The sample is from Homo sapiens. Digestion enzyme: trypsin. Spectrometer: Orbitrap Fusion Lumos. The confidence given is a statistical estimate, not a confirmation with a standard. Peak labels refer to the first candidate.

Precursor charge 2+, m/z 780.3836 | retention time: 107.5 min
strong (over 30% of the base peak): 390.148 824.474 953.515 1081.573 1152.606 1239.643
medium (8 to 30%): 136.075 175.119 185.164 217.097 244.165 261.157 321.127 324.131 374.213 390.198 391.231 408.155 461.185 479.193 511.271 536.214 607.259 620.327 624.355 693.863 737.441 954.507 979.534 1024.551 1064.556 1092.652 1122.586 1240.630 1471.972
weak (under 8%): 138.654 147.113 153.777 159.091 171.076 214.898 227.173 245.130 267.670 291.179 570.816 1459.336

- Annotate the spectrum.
  y(1) +R: 175.119
y(3) +QA: 374.213
y(4) +H: 511.271
y(5) +L: 624.355
y(6) +L: 737.441
y(7) +S: 824.474
y(8) +E: 953.515
y(9) +A: 1024.551
y(10) +G: 1081.573
y(11) +A: 1152.606
y(12) +S: 1239.643
y(12)^2: 620.327
y(13)^2 +F: 693.863
b(2) +(+42.01)-MF: 321.127
b(3) +S: 408.155
b(4) +A: 479.193
b(5) +G: 536.214
b(6) +A: 607.259
y(10)-NH3: 1064.556
b(3)-H2O: 390.148
b(4)-H2O: 461.185
int LL: 227.173

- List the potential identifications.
  (+42.01)-MFSAGAESLLHQAR
Estimated confidence: high, 99%

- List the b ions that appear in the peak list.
  b2, b3, b4, b5 and b6.

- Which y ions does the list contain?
  y1, y3, y4, y5, y6, y7, y8, y9, y10, y11, y12 and y13.

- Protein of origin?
  AP-5 complex subunit zeta-1 (AP5Z1, O43299), residues 1 to 14.

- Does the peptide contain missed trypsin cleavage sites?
  There are none.